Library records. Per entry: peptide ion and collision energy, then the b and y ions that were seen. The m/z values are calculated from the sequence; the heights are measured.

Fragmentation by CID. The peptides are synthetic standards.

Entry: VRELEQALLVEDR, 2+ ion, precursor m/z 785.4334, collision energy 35
<peaks>
picco 256.177: 67 (b_2)
picco 290.146: 333 (y_2)
picco 378.206: 2 (b_6(2+))
picco 385.219: 97 (b_3)
picco 413.725: 18 (b_7(2+))
picco 419.188: 90 (y_3)
picco 470.267: 42 (b_8(2+))
picco 498.303: 73 (b_4)
picco 518.257: 160 (y_4)
picco 526.809: 14 (b_9(2+))
picco 536.785: 10 (y_9(2+))
picco 576.343: 4 (b_10(2+))
picco 593.327: 9 (y_10(2+))
picco 627.346: 439 (b_5)
picco 631.341: 196 (y_5)
picco 698.378: 12 (b_12(2+))
picco 735.899: 35 (y_12(2+))
picco 744.425: 177 (y_6)
picco 755.405: 143 (b_6)
picco 815.462: 204 (y_7)
picco 826.442: 140 (b_7)
picco 939.526: 278 (b_8)
picco 943.521: 505 (y_8)
picco 1052.610: 337 (b_9)
picco 1072.563: 259 (y_9)
picco 1151.678: 224 (b_10)
picco 1185.647: 190 (y_10)
picco 1280.721: 688 (b_11)
picco 1314.690: 277 (y_11)
picco 1395.748: 999 (b_12)
</peaks>

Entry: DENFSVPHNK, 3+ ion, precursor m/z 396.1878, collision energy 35
<peaks>
picco 131.081: 5 (y_2(2+))
picco 147.113: 17 (y_1)
picco 245.077: 186 (b_2)
picco 248.137: 128 (y_4(2+))
picco 261.156: 29 (y_2)
picco 297.672: 65 (y_5(2+))
picco 341.188: 120 (y_6(2+))
picco 359.120: 51 (b_3)
picco 398.215: 3 (y_3)
picco 414.722: 181 (y_7(2+))
picco 471.743: 999 (y_8(2+))
picco 495.267: 230 (y_4)
picco 506.188: 22 (b_4)
picco 536.265: 39 (y_9(2+))
picco 593.220: 35 (b_5)
picco 594.336: 43 (y_5)
picco 681.368: 43 (y_6)
picco 692.289: 11 (b_6)
picco 789.341: 1 (b_7)
picco 942.479: 3 (y_8)
</peaks>

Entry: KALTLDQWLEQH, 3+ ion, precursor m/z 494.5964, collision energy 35
<peaks>
picco 156.077: 31 (y_1)
picco 157.115: 4 (b_3(2+))
picco 200.139: 5 (b_2)
picco 207.093: 13 (y_3(2+))
picco 263.635: 146 (y_4(2+))
picco 284.135: 45 (y_2)
picco 313.223: 72 (b_3)
picco 321.695: 32 (b_6(2+))
picco 356.674: 297 (y_5(2+))
picco 385.724: 178 (b_7(2+))
picco 413.178: 715 (y_3)
picco 414.271: 218 (b_4)
picco 420.704: 111 (y_6(2+))
picco 478.217: 56 (y_7(2+))
picco 478.764: 715 (b_8(2+))
picco 526.262: 999 (y_4)
picco 527.355: 372 (b_5)
picco 535.306: 441 (b_9(2+))
picco 585.283: 55 (y_9(2+))
picco 599.827: 73 (b_10(2+))
picco 641.825: 7 (y_10(2+))
picco 642.382: 161 (b_6)
picco 663.856: 30 (b_11(2+))
picco 677.344: 11 (y_11(2+))
picco 712.341: 315 (y_5)
picco 770.441: 247 (b_7)
picco 840.400: 13 (y_6)
picco 955.427: 8 (y_7)
picco 956.520: 108 (b_8)
picco 1068.511: 1 (y_8)
picco 1069.604: 9 (b_9)
picco 1198.647: 1 (b_10)
</peaks>

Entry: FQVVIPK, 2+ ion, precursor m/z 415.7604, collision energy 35
<peaks>
picco 147.113: 13 (y_1)
picco 244.166: 204 (y_2)
picco 276.134: 497 (b_2)
picco 278.197: 1 (y_5(2+))
picco 342.226: 16 (y_6(2+))
picco 357.250: 81 (y_3)
picco 375.203: 131 (b_3)
picco 456.318: 202 (y_4)
picco 474.271: 84 (b_4)
picco 555.386: 999 (y_5)
picco 587.355: 104 (b_5)
picco 683.445: 49 (y_6)
picco 684.408: 27 (b_6)
</peaks>

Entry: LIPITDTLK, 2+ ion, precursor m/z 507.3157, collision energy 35
<peaks>
picco 147.113: 5 (y_1)
picco 227.175: 135 (b_2)
picco 260.197: 5 (y_2)
picco 289.163: 1 (y_5(2+))
picco 324.228: 2 (b_3)
picco 361.245: 4 (y_3)
picco 394.232: 999 (y_7(2+))
picco 437.312: 4 (b_4)
picco 450.774: 29 (y_8(2+))
picco 476.271: 11 (y_4)
picco 538.360: 4 (b_5)
picco 577.319: 8 (y_5)
picco 653.387: 3 (b_6)
picco 690.403: 5 (y_6)
picco 754.435: 6 (b_7)
picco 787.456: 514 (y_7)
picco 867.519: 21 (b_8)
picco 900.540: 10 (y_8)
</peaks>

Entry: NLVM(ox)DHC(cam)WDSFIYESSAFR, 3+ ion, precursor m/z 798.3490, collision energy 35
<peaks>
picco 228.134: 4 (b_2)
picco 284.148: 28 (y_5(2+))
picco 322.187: 94 (y_2)
picco 327.203: 15 (b_3)
picco 363.666: 2 (b_6(2+))
picco 393.224: 122 (y_3)
picco 430.201: 38 (y_7(2+))
picco 443.681: 7 (b_7(2+))
picco 474.238: 17 (b_4)
picco 480.257: 243 (y_4)
picco 486.743: 41 (y_8(2+))
picco 536.721: 28 (b_8(2+))
picco 560.277: 43 (y_9(2+))
picco 567.289: 389 (y_5)
picco 589.265: 12 (b_5)
picco 594.234: 74 (b_9(2+))
picco 603.793: 28 (y_10(2+))
picco 637.750: 69 (b_10(2+))
picco 661.307: 50 (y_11(2+))
picco 696.331: 395 (y_6)
picco 711.284: 484 (b_11(2+))
picco 726.324: 44 (b_6)
picco 754.346: 95 (y_12(2+))
picco 767.826: 829 (b_12(2+))
picco 834.362: 12 (y_13(2+))
picco 849.358: 292 (b_13(2+))
picco 859.394: 999 (y_7)
picco 886.355: 54 (b_7)
picco 902.891: 15 (y_14(2+))
picco 913.879: 410 (b_14(2+))
picco 960.404: 43 (y_15(2+))
picco 972.479: 300 (y_8)
picco 1000.911: 136 (b_16(2+))
picco 1033.922: 34 (y_16(2+))
picco 1072.434: 27 (b_8)
picco 1083.456: 150 (y_17(2+))
picco 1109.964: 45 (b_18(2+))
picco 1119.547: 37 (y_9)
picco 1139.998: 7 (y_18(2+))
picco 1187.461: 40 (b_9)
picco 1206.579: 21 (y_10)
picco 1274.493: 36 (b_10)
picco 1321.606: 15 (y_11)
picco 1421.561: 80 (b_11)
picco 1534.645: 44 (b_12)
picco 1919.802: 1 (y_15)
</peaks>

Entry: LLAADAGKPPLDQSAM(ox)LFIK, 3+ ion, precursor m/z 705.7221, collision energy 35
<peaks>
picco 227.175: 50 (b_2)
picco 260.197: 6 (y_2)
picco 298.213: 45 (b_3)
picco 334.196: 3 (y_5(2+))
picco 369.250: 30 (b_4)
picco 407.265: 13 (y_3)
picco 413.231: 6 (y_7(2+))
picco 419.245: 3 (b_9(2+))
picco 477.260: 6 (y_8(2+))
picco 484.277: 52 (b_5)
picco 520.349: 8 (y_4)
picco 524.313: 11 (b_11(2+))
picco 555.314: 67 (b_6)
picco 581.827: 14 (b_12(2+))
picco 591.315: 13 (y_10(2+))
picco 612.335: 58 (b_7)
picco 639.842: 17 (y_11(2+))
picco 645.856: 26 (b_13(2+))
picco 667.385: 33 (y_5)
picco 688.368: 161 (y_12(2+))
picco 689.372: 35 (b_14(2+))
picco 738.422: 25 (y_6)
picco 740.430: 57 (b_8)
picco 752.416: 56 (y_13(2+))
picco 780.926: 471 (y_14(2+))
picco 798.409: 6 (b_16(2+))
picco 816.445: 330 (y_15(2+))
picco 825.454: 90 (y_7)
picco 837.483: 7 (b_9)
picco 854.951: 3 (b_17(2+))
picco 873.958: 555 (y_16(2+))
picco 909.477: 362 (y_17(2+))
picco 928.485: 52 (b_18(2+))
picco 934.536: 6 (b_10)
picco 944.995: 999 (y_18(2+))
picco 953.512: 3 (y_8)
picco 985.027: 20 (b_19(2+))
picco 1001.538: 20 (y_19(2+))
picco 1047.620: 9 (b_11)
picco 1068.539: 14 (y_9)
picco 1162.647: 1 (b_12)
picco 1181.623: 5 (y_10)
picco 1278.676: 1 (y_11)
picco 1375.729: 21 (y_12)
picco 1377.737: 2 (b_14)
picco 1560.845: 1 (y_14)
picco 1595.810: 1 (b_16)
</peaks>

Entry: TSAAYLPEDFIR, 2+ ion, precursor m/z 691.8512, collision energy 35
<peaks>
picco 260.124: 22 (b_3)
picco 288.203: 16 (y_2)
picco 331.161: 45 (b_4)
picco 388.701: 8 (y_6(2+))
picco 435.271: 30 (y_3)
picco 445.243: 8 (y_7(2+))
picco 494.225: 92 (b_5)
picco 550.298: 15 (y_4)
picco 562.293: 39 (y_9(2+))
picco 597.811: 73 (y_10(2+))
picco 607.309: 318 (b_6)
picco 641.327: 23 (y_11(2+))
picco 679.341: 53 (y_5)
picco 704.361: 8 (b_7)
picco 776.394: 999 (y_6)
picco 833.404: 17 (b_8)
picco 889.478: 434 (y_7)
picco 948.431: 22 (b_9)
picco 1052.541: 243 (y_8)
picco 1095.499: 22 (b_10)
picco 1123.578: 65 (y_9)
picco 1194.615: 23 (y_10)
picco 1208.583: 58 (b_11)
picco 1281.647: 1 (y_11)
</peaks>

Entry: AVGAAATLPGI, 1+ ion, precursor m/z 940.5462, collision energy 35
<peaks>
picco 286.176: 15 (y_3)
picco 299.171: 19 (b_4)
picco 370.208: 29 (b_5)
picco 399.260: 28 (y_4)
picco 441.246: 42 (b_6)
picco 500.308: 29 (y_5)
picco 542.293: 85 (b_7)
picco 571.345: 20 (y_6)
picco 642.382: 34 (y_7)
picco 655.377: 999 (b_8)
picco 713.419: 11 (y_8)
picco 752.430: 58 (b_9)
picco 770.441: 23 (y_9)
picco 809.452: 240 (b_10)
picco 869.509: 1 (y_10)
</peaks>

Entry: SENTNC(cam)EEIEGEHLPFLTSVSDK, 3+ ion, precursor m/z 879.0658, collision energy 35
<peaks>
picco 262.140: 17 (y_2)
picco 268.140: 10 (y_5(2+))
picco 318.664: 12 (y_6(2+))
picco 331.125: 55 (b_3)
picco 349.172: 38 (y_3)
picco 432.173: 78 (b_4)
picco 448.240: 15 (y_4)
picco 448.740: 15 (y_8(2+))
picco 497.266: 61 (y_9(2+))
picco 535.272: 87 (y_5)
picco 546.215: 40 (b_5)
picco 622.338: 51 (y_11(2+))
picco 636.320: 96 (y_6)
picco 686.859: 81 (y_12(2+))
picco 706.246: 97 (b_6)
picco 715.370: 225 (y_13(2+))
picco 749.404: 163 (y_7)
picco 765.294: 316 (b_13(2+))
picco 779.891: 484 (y_14(2+))
picco 821.836: 170 (b_14(2+))
picco 835.289: 191 (b_7)
picco 836.433: 307 (y_15(2+))
picco 870.362: 169 (b_15(2+))
picco 896.472: 48 (y_8)
picco 900.954: 228 (y_16(2+))
picco 943.897: 56 (b_16(2+))
picco 964.331: 39 (b_8)
picco 965.476: 246 (y_17(2+))
picco 993.525: 405 (y_9)
picco 1045.491: 683 (y_18(2+))
picco 1050.963: 37 (b_18(2+))
picco 1077.415: 47 (b_9)
picco 1094.479: 76 (b_19(2+))
picco 1102.512: 921 (y_19(2+))
picco 1106.609: 80 (y_10)
picco 1153.036: 725 (y_20(2+))
picco 1206.458: 52 (b_10)
picco 1210.058: 999 (y_21(2+))
picco 1243.668: 56 (y_11)
picco 1245.042: 58 (b_22(2+))
picco 1263.479: 31 (b_11)
picco 1274.579: 8 (y_22(2+))
picco 1372.711: 20 (y_12)
picco 1392.522: 39 (b_12)
picco 1429.732: 34 (y_13)
picco 1529.581: 13 (b_13)
picco 1558.775: 7 (y_14)
picco 1642.665: 4 (b_14)
picco 1671.859: 2 (y_15)
picco 1800.901: 4 (y_16)
picco 1886.786: 3 (b_16)
</peaks>